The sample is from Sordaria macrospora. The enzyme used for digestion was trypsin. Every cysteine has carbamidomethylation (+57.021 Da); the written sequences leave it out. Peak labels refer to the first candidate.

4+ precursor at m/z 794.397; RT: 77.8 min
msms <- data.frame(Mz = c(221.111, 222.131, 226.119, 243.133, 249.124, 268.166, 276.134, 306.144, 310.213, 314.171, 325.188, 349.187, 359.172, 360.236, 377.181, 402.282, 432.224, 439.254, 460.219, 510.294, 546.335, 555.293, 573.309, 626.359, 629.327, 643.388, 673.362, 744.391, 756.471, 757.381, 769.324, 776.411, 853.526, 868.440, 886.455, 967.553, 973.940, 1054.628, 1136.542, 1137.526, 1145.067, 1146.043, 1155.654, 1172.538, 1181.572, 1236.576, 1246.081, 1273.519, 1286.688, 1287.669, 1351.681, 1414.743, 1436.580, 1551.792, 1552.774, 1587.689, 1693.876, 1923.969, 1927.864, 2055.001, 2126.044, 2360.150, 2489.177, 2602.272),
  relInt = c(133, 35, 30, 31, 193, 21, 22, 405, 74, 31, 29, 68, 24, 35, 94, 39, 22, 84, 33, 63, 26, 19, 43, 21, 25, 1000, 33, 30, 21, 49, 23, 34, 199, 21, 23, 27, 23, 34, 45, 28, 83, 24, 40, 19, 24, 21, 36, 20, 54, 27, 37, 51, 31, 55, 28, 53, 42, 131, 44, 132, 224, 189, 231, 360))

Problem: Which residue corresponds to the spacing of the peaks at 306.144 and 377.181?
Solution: Taking the difference yields 71.037, in agreement with alanine (A), residue mass 71.037.

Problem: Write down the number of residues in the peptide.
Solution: The peptide has 30 residues.

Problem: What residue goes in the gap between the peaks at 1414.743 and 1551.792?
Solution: They sit 137.049 apart, and that matches histidine (H) (residue mass 137.059).

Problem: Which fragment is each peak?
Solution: 360.236 [y3 +GKR]; 546.335 [y5 +SV]; 643.388 [y6 +P]; 756.471 [y7 +L]; 853.526 [y8 +P]; 1155.654 [y11 +TSN]; 1286.688 [y12 +M]; 1414.743 [y13 +Q]; 1551.792 [y14 +H]; 776.411 [y14^2+]; 1693.876 [y16 +AA]; 1923.969 [y18 +TE]; 2055.001 [y19 +M]; 2126.044 [y20 +A]; 1145.067 [y21^2+ +Y]; 2360.150 [y22 +A]; 2489.177 [y23 +E]; 2602.272 [y24 +L]; 249.124 [b2 +TF]; 306.144 [b3 +G]; 377.181 [b4 +A]; 573.309 [b6 +PV]; 886.455 [b9 +LEA]; 626.359 [y6-NH3]; 1136.542 [y21-NH3^2+]; 1236.576 [y23-NH3^2+]; 359.172 [b4-H2O]; 555.293 [b6-H2O]; 349.187 [a4]; 226.119 [int. GAP]; 243.133 [int. LE]; 268.166 [int. APV]; 276.134 [int. FGA]; 310.213 [int. PVL]; 314.171 [int. LEA]; 325.188 [int. NPL]; 439.254 [int. PVLE]; 510.294 [int. PVLEA]

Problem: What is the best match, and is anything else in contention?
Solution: TFGAPVLEAYAMTEAAHQMTSNPLPSVGKR (99%)

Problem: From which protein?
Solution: Peroxisomal-coenzyme A synthetase (SMACR_05543, A0A8S9A068), residues 302 to 331.

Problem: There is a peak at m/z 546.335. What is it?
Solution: Identity of m/z 546.335: y5 - the last 5 residues (SVGKR), charge 1+.

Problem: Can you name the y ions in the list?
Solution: y3, y5, y6, y7, y8, y11, y12, y13, y14, y16, y18, y19, y20, y21, y22, y23 and y24.

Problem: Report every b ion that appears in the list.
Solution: b2, b3, b4, b6 and b9.